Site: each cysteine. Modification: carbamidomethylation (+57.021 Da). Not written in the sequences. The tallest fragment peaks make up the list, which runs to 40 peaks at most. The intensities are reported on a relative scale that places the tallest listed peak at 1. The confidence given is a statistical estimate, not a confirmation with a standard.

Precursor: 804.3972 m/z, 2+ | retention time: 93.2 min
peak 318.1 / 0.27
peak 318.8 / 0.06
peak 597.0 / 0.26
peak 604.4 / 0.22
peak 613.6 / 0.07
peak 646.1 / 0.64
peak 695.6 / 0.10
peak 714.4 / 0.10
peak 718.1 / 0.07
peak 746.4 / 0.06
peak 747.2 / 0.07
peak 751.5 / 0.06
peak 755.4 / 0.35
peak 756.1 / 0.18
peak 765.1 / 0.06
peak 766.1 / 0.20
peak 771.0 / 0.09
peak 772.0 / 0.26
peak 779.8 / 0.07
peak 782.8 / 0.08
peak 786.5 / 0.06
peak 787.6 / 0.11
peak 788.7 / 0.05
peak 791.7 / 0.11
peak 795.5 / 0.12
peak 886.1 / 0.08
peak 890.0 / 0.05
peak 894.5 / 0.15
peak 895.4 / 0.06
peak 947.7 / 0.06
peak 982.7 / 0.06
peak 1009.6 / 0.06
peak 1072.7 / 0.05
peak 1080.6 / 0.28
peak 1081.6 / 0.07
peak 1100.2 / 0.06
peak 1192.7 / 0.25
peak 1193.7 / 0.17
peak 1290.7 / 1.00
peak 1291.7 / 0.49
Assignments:
- 318.1: b3
- 597.0: y11-98(2+)
- 613.6: y5
- 646.1: y11(2+)
- 695.6: y12(2+)
- 714.4: b7
- 755.4: precursor-98(2+)
- 795.5: precursor-18(2+)
- 894.5: y7
- 982.7: y9-98
- 1080.6: y9
- 1081.6: y9 13C
- 1192.7: y11-98
- 1290.7: y11
- 1291.7: y11 13C
Sequence: M[Oxidation]AVPISVS[Phospho]NPDLLR
Confidence: 99%
Formula: C66H115N18O24PS | Mass error: +0.5 ppm | Share of listed intensity explained: 64% | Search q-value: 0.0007 | Protein match: Acetyl-CoA carboxylase 2 (Acacb, E9Q4Z2) | Position in protein: 1325-1338 | Organism: Mus musculus | Order not fixed by the main ion series: M1-A2, P4-I5, S6-V7, S8-N9, P10-R14

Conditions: The sample was sourced from Mus musculus. The sample: material: heart; extract: phosphopeptide enrichment (Fe-IMAC); method: LTQ Orbitrap Velos, CID ion trap MS/MS. Digestion enzyme: trypsin. Spectra were acquired by CID fragmentation. The fragment scans are low resolution (about ±0.5 m/z).